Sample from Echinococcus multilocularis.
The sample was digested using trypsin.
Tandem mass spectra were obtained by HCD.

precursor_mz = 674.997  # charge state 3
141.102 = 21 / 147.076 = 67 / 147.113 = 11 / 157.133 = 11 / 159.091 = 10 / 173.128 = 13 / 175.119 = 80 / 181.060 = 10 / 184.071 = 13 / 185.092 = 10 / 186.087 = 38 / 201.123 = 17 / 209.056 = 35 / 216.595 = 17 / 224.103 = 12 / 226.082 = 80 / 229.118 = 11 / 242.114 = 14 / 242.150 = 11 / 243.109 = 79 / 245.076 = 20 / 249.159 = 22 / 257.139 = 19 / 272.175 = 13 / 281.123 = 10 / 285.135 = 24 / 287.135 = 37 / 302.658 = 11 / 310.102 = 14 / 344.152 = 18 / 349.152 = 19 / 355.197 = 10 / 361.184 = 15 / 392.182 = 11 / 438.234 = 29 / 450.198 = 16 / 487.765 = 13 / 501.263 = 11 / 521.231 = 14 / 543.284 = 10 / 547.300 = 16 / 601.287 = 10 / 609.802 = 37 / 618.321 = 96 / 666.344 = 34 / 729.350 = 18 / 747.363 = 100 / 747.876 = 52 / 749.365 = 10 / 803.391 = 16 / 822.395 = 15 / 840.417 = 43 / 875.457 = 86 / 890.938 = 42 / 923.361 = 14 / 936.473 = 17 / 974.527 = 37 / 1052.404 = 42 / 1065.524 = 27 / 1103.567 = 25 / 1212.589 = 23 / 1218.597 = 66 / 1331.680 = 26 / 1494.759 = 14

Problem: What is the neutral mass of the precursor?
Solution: Subtract 1.00728 from the m/z and multiply the result by 3: 2021.969 Da.

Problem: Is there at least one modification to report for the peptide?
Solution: Negative.

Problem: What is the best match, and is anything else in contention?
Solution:
1. NQTGQYIDEVKEGSLADR	99%

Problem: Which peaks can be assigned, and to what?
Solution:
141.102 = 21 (n/a) / 147.076 = 67 (n/a) / 147.113 = 11 (n/a) / 157.133 = 11 (n/a) / 159.091 = 10 (n/a) / 173.128 = 13 (internal SL-CO) / 175.119 = 80 (y1) / 181.060 = 10 (n/a) / 184.071 = 13 (n/a) / 185.092 = 10 (n/a) / 186.087 = 38 (internal GQ) / 201.123 = 17 (internal SL) / 209.056 = 35 (n/a) / 216.595 = 17 (n/a) / 224.103 = 12 (n/a) / 226.082 = 80 (b2-NH3) / 229.118 = 11 (internal ID) / 242.114 = 14 (n/a) / 242.150 = 11 (n/a) / 243.109 = 79 (b2) / 245.076 = 20 (internal DE) / 249.159 = 22 (n/a) / 257.139 = 19 (n/a) / 272.175 = 13 (n/a) / 281.123 = 10 (n/a) / 285.135 = 24 (n/a) / 287.135 = 37 (internal QTG) / 302.658 = 11 (n/a) / 310.102 = 14 (n/a) / 344.152 = 18 (n/a) / 349.152 = 19 (internal GQY) / 355.197 = 10 (n/a) / 361.184 = 15 (y3) / 392.182 = 11 (internal YID) / 438.234 = 29 (y8 2+) / 450.198 = 16 (internal TGQY) / 487.765 = 13 (y9 2+) / 501.263 = 11 (n/a) / 521.231 = 14 (n/a) / 543.284 = 10 (y5-H2O) / 547.300 = 16 (n/a) / 601.287 = 10 (n/a) / 609.802 = 37 (y11 2+) / 618.321 = 96 (y6) / 666.344 = 34 (y12 2+) / 729.350 = 18 (y7-H2O) / 747.363 = 100 (y7) / 747.876 = 52 (y13 2+) / 749.365 = 10 (n/a) / 803.391 = 16 (y14-NH3 2+) / 822.395 = 15 (n/a) / 840.417 = 43 (y15 2+) / 875.457 = 86 (y8) / 890.938 = 42 (y16 2+) / 923.361 = 14 (n/a) / 936.473 = 17 (n/a) / 974.527 = 37 (y9) / 1052.404 = 42 (n/a) / 1065.524 = 27 (n/a) / 1103.567 = 25 (y10) / 1212.589 = 23 (n/a) / 1218.597 = 66 (y11) / 1331.680 = 26 (y12) / 1494.759 = 14 (n/a)

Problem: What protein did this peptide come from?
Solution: Na:H exchange regulatory cofactor NHE RF2 (EmuJ_000743800, A0A068YCD6), residues 27 to 44 (not unique: other genes encoding it, 1).

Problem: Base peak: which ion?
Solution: Peak m/z 747.363 -> y7: the last 7 residues (EGSLADR), charge 1+.

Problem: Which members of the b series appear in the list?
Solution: b2.

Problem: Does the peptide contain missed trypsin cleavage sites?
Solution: 1, C-terminal to K11.